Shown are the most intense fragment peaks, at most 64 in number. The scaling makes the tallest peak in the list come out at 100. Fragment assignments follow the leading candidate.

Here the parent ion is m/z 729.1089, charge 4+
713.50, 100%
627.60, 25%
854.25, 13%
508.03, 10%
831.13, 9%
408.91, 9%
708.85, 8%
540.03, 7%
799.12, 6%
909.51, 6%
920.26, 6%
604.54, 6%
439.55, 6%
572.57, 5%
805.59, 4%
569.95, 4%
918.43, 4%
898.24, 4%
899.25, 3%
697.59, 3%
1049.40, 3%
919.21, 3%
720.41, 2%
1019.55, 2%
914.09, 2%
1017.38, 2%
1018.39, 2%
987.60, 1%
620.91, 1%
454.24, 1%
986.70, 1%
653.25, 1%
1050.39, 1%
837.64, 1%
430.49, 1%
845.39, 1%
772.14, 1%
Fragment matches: y9++ (627.60); y11++ +GD (713.50); y13++ +PS (805.59); y14++ +P (854.25); y15++ +E (918.43); b3++ +(tmt)-K(tmt)ND (408.91); b5++ +M(ox)D (540.03); b6++ +E (604.54); b11++ (831.13); y15-H2O++ (909.51)
Rank 1: (tmt)-K(tmt)NDM(ox)DEPPSGDFGGDEEK(tmt)SR - good
Mods: a TMT 6/10/11-plex tag on the N-terminus, a TMT 6/10/11-plex tag on K1, oxidation on M4 and a TMT 6/10/11-plex tag on K18 | Elemental formula: C113[13C]12H196N29[15N]3O45S | Calculated monoisotopic mass: 2912.4067 Da | Protein match: Chromodomain-helicase-DNA-binding protein 4 (CHD4, Q14839) | Location: 577-596 | Neutral mass: 2912.406 Da

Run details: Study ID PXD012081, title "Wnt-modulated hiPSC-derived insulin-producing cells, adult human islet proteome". The origin of the sample is Homo sapiens. Conditions of this sample: run type: fraction series; material: hiPSC-derived pancreatic endocrine cells and adult pancreatic islets (mixed in TMT pool); extract: basic pH reversed-phase peptide fraction. Proteolysis was carried out with trypsin. Run on Orbitrap Fusion, fragmented with CID. Fragment tolerance: 0.5 m/z.